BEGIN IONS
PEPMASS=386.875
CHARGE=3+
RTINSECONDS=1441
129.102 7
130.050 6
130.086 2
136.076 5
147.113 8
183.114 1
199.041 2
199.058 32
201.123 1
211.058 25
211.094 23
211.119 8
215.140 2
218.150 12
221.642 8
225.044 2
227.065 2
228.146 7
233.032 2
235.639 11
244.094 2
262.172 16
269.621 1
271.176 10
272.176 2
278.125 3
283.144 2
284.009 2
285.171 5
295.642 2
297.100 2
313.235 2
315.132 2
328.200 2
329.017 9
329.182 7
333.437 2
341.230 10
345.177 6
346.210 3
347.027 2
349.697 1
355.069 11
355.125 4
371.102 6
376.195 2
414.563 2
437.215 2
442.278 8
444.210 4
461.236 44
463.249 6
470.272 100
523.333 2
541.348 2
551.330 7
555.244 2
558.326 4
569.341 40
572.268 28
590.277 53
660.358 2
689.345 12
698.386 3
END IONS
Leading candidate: ARLEVEN(deam)QAK
Est. probability: 0.95
Molecular formula: C48H83N15O18; Monoisotopic mass: 1157.6041 Da; Intensity explained: 66%; Bonds covered: 8 of 9; Source protein: Conserved oligomeric Golgi complex subunit 5 (COG5, Q9UP83); Protein positions: 235-244; Organism: Homo sapiens; Stretches of unproven order: A1-R2
Peak assignments: y(1)-H2O = 129.10, y(1)-NH3 = 130.09, y(1) = 147.11, y(2)-NH3 = 201.12, b(2)-NH3 = 211.12, y(2) = 218.15, b(2) = 228.15, b(4)++ = 235.64, int N(deam)Q = 244.09, b(5)++ = 285.17, y(5)++ = 295.64, a(3) = 313.24, int N(deam)QA = 315.13, y(3)-H2O = 328.20, y(3)-NH3 = 329.18, b(3) = 341.23, y(6)++ = 345.18, y(3) = 346.21, b(6)++ = 349.70, a(4) = 442.28, y(4)-NH3 = 444.21, y(4) = 461.24, b(4) = 470.27, a(5) = 541.35, b(5)-H2O = 551.33, b(5) = 569.34, y(5)-H2O = 572.27, y(5) = 590.28, y(6) = 689.35, b(6) = 698.39

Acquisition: Organism: Homo sapiens. Cleavage enzyme: trypsin. The peptide ions were fragmented by HCD.